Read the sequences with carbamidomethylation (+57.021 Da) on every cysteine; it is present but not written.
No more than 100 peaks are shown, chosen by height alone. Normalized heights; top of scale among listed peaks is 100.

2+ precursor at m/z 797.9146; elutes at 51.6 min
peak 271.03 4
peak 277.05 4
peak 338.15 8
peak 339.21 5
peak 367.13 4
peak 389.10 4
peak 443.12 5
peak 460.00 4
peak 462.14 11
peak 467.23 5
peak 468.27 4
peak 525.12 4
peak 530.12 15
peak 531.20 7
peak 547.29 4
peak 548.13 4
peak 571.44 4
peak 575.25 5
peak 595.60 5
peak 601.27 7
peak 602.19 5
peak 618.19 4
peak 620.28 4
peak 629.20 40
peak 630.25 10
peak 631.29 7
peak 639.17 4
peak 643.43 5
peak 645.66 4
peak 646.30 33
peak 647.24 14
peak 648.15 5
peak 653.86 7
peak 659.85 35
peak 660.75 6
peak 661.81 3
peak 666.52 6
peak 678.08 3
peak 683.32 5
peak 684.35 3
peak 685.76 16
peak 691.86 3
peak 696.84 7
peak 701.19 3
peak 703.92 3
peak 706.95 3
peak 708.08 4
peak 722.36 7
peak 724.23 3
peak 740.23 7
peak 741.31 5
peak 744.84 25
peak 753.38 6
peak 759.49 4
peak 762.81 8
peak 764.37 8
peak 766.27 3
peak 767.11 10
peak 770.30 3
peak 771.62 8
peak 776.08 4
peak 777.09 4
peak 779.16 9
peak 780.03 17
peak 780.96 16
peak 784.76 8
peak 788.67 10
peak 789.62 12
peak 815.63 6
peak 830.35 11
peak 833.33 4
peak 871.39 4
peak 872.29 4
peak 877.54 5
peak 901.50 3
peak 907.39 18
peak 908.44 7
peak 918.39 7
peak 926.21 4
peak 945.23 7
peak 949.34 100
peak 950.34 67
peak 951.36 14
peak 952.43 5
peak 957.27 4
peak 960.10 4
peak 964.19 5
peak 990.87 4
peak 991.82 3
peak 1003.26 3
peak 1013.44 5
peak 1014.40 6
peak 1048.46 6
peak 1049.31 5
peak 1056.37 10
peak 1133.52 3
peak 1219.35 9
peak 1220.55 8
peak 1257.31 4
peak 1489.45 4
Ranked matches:
1. IYVGNVPYNISAER (confidence 99%)
Modifications: none; Molecular formula: C72H111N19O22; Precursor error: -0.3 ppm; Share of listed intensity explained: 44%; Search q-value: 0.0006; Observed mass: 1593.815 Da
Explained peaks:
462.14	y4
575.25	y5
949.34	y8
1048.46	y9
1219.35	y11
659.85	y12^2+
277.05	b2
547.29	b5
646.30	b6
1133.52	b10
530.12	b5-17
629.20	b6-17
618.19	a6
788.67	precursor-18^2+
789.62	precursor-17^2+
630.25	b6-17 iso1
647.24	b6 iso1
950.34	y8 iso1
1049.31	y9 iso1

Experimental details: Digestion was done with trypsin. Precursors were fragmented using CID. Fragment m/z values are accurate only to about 0.5.